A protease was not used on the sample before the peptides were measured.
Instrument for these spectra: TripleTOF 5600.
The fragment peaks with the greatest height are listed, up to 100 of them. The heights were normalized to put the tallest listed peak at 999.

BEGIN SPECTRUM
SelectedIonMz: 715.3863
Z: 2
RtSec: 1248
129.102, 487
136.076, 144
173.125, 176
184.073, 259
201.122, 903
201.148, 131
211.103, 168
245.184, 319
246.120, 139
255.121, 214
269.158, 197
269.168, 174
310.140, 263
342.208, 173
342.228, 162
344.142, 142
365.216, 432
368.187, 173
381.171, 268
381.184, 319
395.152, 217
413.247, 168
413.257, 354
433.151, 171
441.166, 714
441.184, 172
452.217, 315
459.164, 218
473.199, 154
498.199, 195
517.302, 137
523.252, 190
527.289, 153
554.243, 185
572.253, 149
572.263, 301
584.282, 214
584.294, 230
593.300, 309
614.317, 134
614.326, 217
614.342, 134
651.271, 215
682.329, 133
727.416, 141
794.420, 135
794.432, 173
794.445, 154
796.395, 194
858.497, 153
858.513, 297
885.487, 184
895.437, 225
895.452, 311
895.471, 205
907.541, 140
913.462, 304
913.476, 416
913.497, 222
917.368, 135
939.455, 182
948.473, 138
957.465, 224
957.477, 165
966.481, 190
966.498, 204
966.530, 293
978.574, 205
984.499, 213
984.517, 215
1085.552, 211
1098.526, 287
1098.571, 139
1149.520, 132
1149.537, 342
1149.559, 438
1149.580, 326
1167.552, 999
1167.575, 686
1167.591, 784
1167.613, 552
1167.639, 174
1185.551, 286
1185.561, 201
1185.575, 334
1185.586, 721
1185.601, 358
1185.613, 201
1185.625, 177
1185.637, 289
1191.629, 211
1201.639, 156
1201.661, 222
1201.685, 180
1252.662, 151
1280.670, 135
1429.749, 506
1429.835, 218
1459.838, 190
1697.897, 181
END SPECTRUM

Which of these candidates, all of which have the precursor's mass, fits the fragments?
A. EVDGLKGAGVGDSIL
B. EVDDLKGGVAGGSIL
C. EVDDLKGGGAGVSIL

B

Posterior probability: 90%
Peak identities:
y(2)+	245.184
y(6)+	517.302
y(10)+	858.497
y(13)+	1201.639
b(3)+	344.142
b(4)+	459.164
b(5)+	572.253
b(9)+	913.462
b(10)+	984.499
b(12)+	1098.526
b(13)+	1185.575
b(13)++	593.300
b(4)-H2O+	441.166
b(5)-H2O+	554.243
b(6)-H2O+	682.329
b(8)-H2O+	796.395
b(9)-H2O+	895.452
b(10)-H2O+	966.481
b(13)-H2O+	1167.575
b(13)-H2O++	584.282
b(14)-H2O+	1280.670
a(2)+	201.122
precursor+	1429.749